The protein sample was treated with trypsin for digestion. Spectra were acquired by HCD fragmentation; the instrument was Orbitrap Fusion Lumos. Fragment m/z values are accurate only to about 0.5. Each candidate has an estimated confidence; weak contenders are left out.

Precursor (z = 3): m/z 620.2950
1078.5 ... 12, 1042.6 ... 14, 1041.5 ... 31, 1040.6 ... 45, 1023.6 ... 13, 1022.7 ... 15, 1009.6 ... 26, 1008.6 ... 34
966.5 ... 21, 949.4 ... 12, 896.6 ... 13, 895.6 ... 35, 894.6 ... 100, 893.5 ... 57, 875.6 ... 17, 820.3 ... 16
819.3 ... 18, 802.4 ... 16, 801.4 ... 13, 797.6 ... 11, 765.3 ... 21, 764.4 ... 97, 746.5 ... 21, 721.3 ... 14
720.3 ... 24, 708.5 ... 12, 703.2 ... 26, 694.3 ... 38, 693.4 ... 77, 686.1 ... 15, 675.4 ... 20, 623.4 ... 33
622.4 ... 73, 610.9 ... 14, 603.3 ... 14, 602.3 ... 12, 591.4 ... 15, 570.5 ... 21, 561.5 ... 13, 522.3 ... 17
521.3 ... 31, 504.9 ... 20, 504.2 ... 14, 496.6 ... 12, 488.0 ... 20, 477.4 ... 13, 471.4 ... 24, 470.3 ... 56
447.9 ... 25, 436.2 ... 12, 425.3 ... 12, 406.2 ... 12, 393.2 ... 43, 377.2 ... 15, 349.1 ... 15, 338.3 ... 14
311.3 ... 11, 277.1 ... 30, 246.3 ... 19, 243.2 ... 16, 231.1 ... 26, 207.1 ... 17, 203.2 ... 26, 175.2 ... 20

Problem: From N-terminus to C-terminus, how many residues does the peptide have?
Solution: The peptide has 16 residues.

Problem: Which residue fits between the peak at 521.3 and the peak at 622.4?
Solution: The difference is 101.1, which corresponds to threonine (T), residue mass 101.0.

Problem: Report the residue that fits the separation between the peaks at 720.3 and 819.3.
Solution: The residue mass of valine (V) is 99.1, which matches the gap of 99.0.

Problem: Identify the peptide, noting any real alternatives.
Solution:
1. AYNQNEVFEAATQFAR [99%]

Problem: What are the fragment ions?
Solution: {"y1": 175.2, "y3": 393.2, "y4": 521.3, "y5": 622.4, "y6": 693.4, "y7": 764.4, "y8": 893.5, "y9": 1040.6, "y10++": 570.5, "y15++": 894.6, "b5": 591.4, "b6": 720.3, "b7": 819.3, "b8": 966.5, "y6-H2O": 675.4, "y7-H2O": 746.5, "b7-NH3": 802.4, "a2": 207.1, "y5 isotope": 623.4, "y6 isotope": 694.3, "b6 isotope": 721.3, "y7 isotope": 765.3, "y9 isotope": 1041.5}

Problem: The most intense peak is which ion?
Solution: That peak, m/z 894.6, is y15++: the last 15 residues (YNQNEVFEAATQFAR), charge 2+.

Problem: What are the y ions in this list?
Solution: y1, y3, y4, y5, y6, y7, y8, y9, y10 and y15.

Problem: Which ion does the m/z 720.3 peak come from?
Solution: The peak at m/z 720.3 is b6: the first 6 residues (AYNQNE), charge 1+.

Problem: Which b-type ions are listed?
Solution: b5, b6, b7 and b8.